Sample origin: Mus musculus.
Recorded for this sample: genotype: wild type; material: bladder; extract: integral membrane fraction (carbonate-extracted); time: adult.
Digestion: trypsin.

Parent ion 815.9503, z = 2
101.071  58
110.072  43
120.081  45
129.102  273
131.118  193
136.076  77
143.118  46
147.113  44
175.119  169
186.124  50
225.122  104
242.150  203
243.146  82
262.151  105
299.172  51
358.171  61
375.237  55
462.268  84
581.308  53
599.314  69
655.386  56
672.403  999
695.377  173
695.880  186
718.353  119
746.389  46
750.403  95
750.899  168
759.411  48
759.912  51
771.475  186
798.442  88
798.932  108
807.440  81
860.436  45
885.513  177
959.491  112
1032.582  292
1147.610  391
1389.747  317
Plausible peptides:
#1 LQGGKDFNVPLSISR	secure
Calculated monoisotopic mass: 1629.8839 Da
Explained intensity: 82%
Bonds covered: 12 of 14
Source protein: PDZ and LIM domain protein 7 (Pdlim7, Q3TJD7)
Precursor neutral mass: 1629.886 Da
Identified fragments: 101.07 [immonium Q], 120.08 [immonium F], 175.12 [y1], 186.12 [int(GK)], 225.12 [b2-NH3], 242.15 [b2], 243.15 [int(GGK)], 262.15 [y2], 299.17 [b3], 358.17 [int(GGKD)], 375.24 [y3], 462.27 [y4], 581.31 [b6-H2O], 599.31 [b6], 655.39 [y6-NH3], 672.40 [y6], 695.38 [y13 2+], 695.88 [y13 2+ M+1], 746.39 [b7], 750.40 [y14-H2O 2+], 750.90 [y14-NH3 2+], 759.41 [y14 2+], 759.91 [y14 2+ M+1], 771.48 [y7], 807.44 [prec-NH3 2+], 860.44 [b8], 885.51 [y8], 959.49 [b9], 1032.58 [y9], 1147.61 [y10], 1389.75 [y13]